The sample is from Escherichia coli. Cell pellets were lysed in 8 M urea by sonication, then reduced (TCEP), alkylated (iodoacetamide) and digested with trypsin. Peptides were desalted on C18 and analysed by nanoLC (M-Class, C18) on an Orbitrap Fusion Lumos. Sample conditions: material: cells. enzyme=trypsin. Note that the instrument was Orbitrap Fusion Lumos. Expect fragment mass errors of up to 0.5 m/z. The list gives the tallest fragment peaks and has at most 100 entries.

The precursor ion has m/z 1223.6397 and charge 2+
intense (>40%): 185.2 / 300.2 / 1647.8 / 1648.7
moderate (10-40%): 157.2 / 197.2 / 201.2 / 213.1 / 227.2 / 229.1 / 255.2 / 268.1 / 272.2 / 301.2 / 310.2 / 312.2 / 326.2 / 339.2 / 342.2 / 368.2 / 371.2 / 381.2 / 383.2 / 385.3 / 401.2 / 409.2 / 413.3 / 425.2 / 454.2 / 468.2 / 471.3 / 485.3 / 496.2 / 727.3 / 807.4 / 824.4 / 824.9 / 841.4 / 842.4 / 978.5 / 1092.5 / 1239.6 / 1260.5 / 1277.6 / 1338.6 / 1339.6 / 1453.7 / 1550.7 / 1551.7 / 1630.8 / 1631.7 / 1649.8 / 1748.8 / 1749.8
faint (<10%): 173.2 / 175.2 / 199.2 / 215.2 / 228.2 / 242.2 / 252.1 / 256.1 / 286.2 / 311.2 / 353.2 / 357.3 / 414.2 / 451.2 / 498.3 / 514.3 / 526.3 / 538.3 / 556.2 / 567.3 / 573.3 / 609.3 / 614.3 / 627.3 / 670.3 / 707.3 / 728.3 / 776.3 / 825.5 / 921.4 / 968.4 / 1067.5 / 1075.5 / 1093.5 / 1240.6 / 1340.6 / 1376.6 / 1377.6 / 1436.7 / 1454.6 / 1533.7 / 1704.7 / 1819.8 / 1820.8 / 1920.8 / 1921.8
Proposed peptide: ALDILTATPPDVFNHNLENVPR
How sure: secure
Elemental formula: C109H172N30O34 | Explained intensity: 58%
Ion assignments:
  157.2 a2
  175.2 y1
  185.2 b2
  255.2 y2-NH3
  272.2 y2 or a3
  300.2 b3
  353.2 y3-H2O
  371.2 y3
  385.3 a4
  413.3 b4
  414.2 b4 iso1
  468.2 y4-NH3
  485.3 y4
  498.3 a5
  526.3 b5
  609.3 b6-H2O
  614.3 y5
  627.3 b6
  727.3 y6
  728.3 y6 iso1
  824.4 y7-NH3 or y14 2+
  841.4 y7
  978.5 y8
  1075.5 y9-NH3
  1092.5 y9
  1093.5 y9 iso1
  1239.6 y10
  1240.6 y10 iso1
  1338.6 y11
  1339.6 y11 iso1
  1436.7 y12-NH3
  1453.7 y12
  1454.6 y12 iso1
  1533.7 y13-NH3
  1550.7 y13
  1551.7 y13 iso1
  1630.8 y14-NH3
  1631.7 y14-NH3 iso1
  1647.8 y14
  1648.7 y14 iso1
  1748.8 y15
  1749.8 y15 iso1
  1819.8 y16
  1820.8 y16 iso1
  1920.8 y17
  1921.8 y17 iso1